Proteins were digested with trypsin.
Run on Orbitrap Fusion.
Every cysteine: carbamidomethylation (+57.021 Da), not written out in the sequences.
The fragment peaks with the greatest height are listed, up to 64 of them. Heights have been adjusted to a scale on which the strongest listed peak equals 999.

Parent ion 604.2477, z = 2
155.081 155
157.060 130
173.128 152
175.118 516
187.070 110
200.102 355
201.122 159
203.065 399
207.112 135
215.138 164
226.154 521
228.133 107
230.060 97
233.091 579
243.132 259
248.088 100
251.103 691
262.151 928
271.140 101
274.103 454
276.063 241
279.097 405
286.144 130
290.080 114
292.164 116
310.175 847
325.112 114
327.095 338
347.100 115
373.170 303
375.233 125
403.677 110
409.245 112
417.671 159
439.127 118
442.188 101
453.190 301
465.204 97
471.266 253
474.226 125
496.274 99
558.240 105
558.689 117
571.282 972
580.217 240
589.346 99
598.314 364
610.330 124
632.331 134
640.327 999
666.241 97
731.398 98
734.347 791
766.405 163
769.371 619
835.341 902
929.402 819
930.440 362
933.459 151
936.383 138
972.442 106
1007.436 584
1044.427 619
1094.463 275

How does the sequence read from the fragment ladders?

Precursor m/z 604.2477 at 2+ works out to 1206.481 Da neutral mass.

We read the y series from the C-terminus, starting from water plus a proton (19.018):
y2 310.175: +291.157 = a gap that fits K + Y (order open)
y3 409.245: +99.070 = V
y4 496.274: +87.029 = S
y6 640.327: +144.053 = a gap that fits G + S (order open)
y7 769.371: +129.044 = E
y8 929.402: +160.031 = C(+57.02)
y9 1044.427: +115.025 = D
Difference between MH+ and the last y ion: 163.06 = Y

The b series goes from the N-terminus, and its starting value is a proton (1.007):
b2 279.097: +278.090 = a gap that fits D + Y, or F + M, or M + M(+15.99) (order open)
b3 439.127: +160.030 = C(+57.02)

Putting the steps together: YDCE<144.053>SV<291.157>. This is not a full sequence.

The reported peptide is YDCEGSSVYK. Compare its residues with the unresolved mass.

144.053 = GS (calculated 144.053)
291.157 = YK (calculated 291.158)
The whole peptide comes to 1206.486 Da, against 1206.481 measured.

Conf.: almost certain, 99%
Ion assignments:
310.175,y2
409.245,y3
496.274,y4
640.327,y6
769.371,y7
929.402,y8
465.204,y8(2+)
1044.427,y9
279.097,b2
439.127,b3
292.164,y2-H2O
251.103,a2
274.103,int. EGS
347.100,int. CEG